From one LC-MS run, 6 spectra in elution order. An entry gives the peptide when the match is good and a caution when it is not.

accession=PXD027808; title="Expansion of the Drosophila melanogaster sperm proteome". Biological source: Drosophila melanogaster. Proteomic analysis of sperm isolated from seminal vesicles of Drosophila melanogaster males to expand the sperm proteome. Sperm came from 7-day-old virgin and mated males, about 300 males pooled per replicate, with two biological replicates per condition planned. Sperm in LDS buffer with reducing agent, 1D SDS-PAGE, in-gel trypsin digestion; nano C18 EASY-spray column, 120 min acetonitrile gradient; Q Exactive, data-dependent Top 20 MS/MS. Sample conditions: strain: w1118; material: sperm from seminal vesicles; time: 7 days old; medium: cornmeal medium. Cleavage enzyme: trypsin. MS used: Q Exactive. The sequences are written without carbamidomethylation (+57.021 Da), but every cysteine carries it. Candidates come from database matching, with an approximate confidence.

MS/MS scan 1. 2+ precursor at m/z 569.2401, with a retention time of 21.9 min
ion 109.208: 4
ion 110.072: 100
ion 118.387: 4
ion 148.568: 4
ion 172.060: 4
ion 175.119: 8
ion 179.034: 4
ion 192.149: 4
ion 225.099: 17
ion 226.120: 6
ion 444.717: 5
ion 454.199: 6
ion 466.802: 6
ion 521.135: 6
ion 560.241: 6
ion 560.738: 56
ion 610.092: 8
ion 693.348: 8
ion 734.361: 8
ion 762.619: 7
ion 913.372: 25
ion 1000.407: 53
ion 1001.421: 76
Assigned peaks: 110.072 -> H immonium | 175.119 -> y1 | 225.099 -> b2 | 560.241 -> precursor-H2O²⁺ | 560.738 -> precursor-NH3²⁺ | 913.372 -> y7 | 1000.407 -> y8
Sequence: HSECTYNAR - fair

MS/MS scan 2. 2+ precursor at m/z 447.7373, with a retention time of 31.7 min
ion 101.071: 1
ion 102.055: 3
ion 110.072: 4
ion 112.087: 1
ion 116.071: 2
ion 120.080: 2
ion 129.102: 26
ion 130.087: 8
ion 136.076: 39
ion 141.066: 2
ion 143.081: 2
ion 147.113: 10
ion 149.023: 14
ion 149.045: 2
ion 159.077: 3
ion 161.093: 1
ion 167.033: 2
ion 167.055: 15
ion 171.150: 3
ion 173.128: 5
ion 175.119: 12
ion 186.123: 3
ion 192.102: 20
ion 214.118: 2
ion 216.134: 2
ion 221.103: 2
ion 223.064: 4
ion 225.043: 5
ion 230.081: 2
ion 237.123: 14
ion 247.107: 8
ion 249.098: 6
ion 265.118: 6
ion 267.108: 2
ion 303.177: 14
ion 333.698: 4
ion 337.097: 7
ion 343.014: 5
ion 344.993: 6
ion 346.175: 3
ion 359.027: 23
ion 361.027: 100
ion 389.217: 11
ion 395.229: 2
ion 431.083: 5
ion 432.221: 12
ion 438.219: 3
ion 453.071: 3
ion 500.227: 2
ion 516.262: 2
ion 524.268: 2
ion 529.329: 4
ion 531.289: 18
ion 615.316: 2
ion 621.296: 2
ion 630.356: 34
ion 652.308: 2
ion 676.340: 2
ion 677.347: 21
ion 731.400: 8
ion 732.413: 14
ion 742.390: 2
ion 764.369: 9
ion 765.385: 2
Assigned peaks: 101.071 -> Q immonium | 102.055 -> E immonium | 112.087 -> R-NH3 immonium | 136.076 -> Y immonium | 175.119 -> y1 | 237.123 -> a2 | 247.107 -> b2-H2O | 265.118 -> b2 | 346.175 -> b3-H2O | 531.289 -> y4 | 630.356 -> y5 | 731.400 -> y6
Sequence: YTVQEVR - fair; alternatively YVTVEQR - speculative

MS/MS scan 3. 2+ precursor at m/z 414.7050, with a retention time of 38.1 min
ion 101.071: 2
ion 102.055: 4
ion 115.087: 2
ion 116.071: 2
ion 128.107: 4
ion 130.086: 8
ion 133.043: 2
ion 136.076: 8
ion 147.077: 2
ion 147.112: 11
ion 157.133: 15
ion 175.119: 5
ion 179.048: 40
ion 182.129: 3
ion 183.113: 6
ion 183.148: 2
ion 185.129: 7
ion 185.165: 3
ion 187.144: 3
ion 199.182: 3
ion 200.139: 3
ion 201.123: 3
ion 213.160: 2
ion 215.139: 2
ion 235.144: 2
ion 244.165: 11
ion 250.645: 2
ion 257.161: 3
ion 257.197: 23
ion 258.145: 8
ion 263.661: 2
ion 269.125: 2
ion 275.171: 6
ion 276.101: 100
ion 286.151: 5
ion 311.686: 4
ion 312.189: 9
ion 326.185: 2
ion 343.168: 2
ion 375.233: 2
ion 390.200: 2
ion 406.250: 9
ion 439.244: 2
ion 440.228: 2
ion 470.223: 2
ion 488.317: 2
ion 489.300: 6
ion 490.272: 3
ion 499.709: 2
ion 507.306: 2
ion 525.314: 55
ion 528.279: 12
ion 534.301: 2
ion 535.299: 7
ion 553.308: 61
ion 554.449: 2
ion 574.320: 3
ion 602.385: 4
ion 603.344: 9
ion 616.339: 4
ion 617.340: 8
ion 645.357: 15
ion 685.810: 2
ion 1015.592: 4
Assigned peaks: no ion series assigned
Sequence: no confident match

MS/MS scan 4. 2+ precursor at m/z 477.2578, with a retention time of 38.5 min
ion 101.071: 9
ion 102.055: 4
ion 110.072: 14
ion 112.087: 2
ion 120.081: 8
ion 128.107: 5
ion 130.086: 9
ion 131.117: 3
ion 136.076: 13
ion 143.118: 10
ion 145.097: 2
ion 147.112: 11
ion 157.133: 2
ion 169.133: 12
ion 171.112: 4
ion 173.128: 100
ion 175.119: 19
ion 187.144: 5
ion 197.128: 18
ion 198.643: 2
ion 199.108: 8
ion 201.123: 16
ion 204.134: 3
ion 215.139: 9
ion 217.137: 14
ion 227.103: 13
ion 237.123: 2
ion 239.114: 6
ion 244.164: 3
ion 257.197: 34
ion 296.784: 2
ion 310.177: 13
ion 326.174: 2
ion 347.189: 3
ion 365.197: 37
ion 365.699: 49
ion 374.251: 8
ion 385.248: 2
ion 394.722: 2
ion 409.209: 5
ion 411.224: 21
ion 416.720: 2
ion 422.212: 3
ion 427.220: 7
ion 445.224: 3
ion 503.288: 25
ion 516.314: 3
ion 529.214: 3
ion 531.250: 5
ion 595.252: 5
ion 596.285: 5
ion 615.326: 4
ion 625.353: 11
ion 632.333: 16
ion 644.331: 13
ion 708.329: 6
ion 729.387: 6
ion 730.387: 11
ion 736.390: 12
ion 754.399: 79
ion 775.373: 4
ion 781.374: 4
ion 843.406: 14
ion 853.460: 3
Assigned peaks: 101.071 -> Q immonium | 102.055 -> E immonium | 112.087 -> R-NH3 immonium | 175.119 -> y1 | 197.128 -> a2 | 365.197 -> y6²⁺ | 374.251 -> y3 | 503.288 -> y4 | 632.333 -> y5 | 729.387 -> y6
Sequence: [Gln->pyro-Glu]-QLPEEAKR - fair

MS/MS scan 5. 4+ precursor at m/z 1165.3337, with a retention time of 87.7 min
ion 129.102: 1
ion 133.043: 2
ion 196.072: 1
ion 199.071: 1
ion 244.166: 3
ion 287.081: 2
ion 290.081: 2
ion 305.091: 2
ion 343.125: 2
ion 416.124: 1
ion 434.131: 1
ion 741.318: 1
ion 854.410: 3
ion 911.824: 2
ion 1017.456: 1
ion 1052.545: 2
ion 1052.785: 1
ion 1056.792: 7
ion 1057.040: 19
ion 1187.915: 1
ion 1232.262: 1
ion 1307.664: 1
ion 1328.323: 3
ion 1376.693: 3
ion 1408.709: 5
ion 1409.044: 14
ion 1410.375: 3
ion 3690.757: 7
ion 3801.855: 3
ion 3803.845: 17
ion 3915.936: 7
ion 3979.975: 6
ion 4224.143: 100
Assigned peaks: no ion series assigned
Sequence: no peptide assigned

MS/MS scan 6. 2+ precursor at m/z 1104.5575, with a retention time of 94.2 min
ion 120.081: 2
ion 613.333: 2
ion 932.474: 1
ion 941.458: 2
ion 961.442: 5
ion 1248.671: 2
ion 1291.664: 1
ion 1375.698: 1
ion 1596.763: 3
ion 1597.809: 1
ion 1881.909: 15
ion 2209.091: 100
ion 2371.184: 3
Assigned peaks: no ion series assigned
Sequence: unassigned